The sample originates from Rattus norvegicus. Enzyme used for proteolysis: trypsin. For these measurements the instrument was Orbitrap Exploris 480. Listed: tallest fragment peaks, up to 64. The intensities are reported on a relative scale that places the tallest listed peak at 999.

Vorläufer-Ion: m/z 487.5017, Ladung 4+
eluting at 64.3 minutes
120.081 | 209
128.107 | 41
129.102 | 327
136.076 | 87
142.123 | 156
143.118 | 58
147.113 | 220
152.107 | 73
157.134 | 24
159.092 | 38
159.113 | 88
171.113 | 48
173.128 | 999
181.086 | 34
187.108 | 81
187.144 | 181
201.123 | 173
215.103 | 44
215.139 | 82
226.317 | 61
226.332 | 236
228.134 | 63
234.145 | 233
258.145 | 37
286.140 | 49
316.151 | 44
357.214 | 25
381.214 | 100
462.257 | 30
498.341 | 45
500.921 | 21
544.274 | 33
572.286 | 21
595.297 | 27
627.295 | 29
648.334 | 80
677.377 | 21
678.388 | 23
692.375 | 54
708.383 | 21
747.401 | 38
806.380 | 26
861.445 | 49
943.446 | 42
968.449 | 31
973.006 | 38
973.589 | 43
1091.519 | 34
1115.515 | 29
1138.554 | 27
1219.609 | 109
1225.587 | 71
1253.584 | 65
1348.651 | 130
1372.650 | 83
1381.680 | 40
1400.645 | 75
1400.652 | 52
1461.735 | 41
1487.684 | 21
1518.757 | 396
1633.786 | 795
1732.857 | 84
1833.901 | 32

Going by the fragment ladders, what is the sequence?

Neutral mass 1945.978 Da (precursor m/z 487.5017, 4+).

Reading the y ions from the C-terminus, with water plus a proton (19.018) as the start:
y1 147.113: +128.095 = K
y2 234.145: +87.032 = S
y3 381.214: +147.069 = F
y4 544.274: +163.060 = Y
y? 1091.519: +547.245 = an unassigned stretch
y? 1219.609: +128.090 = K
y? 1348.651: +129.042 = E
y? 1461.735: +113.084 = L/I
y? 1518.757: +57.022 = G
y? 1633.786: +115.029 = D
y? 1732.857: +99.071 = V
y? 1833.901: +101.044 = T
Difference between MH+ and the last y ion: 113.08 = L/I

These singly charged ions give only part of the sequence: LTVDGLEK(547.245 Da)YFSK. Any L could be I.

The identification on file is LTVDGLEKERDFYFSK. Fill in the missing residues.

- ERDF: calculated 547.239, observed 547.245
Peptide mass: 1945.979 Da (calculated).

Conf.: firm, 99%
Labelled peaks:
m/z 120.081: Imm-F
m/z 129.102: y1-H2O
m/z 136.076: Imm-Y
m/z 143.118: int(GL-CO)
m/z 147.113: y1
m/z 171.113: int(GL)
m/z 173.128: int(TV-CO)
m/z 187.108: int(VD-CO)
m/z 187.144: a2
m/z 201.123: int(TV)
m/z 215.103: int(VD)
m/z 215.139: b2
m/z 234.145: y2
m/z 258.145: int(EK)
m/z 286.140: int(DGL)
m/z 316.151: int(TVD)
m/z 381.214: y3
m/z 544.274: y4
m/z 1091.519: y8
m/z 1219.609: y9
m/z 1348.651: y10
m/z 1461.735: y11
m/z 1518.757: y12
m/z 1633.786: y13
m/z 1732.857: y14
m/z 1833.901: y15
Probable co-eluting peptide: LNVWDLSK (2+, m/z 487.77): b2 228.134, y4 462.257, y5 648.334, y6 747.401, y7 861.445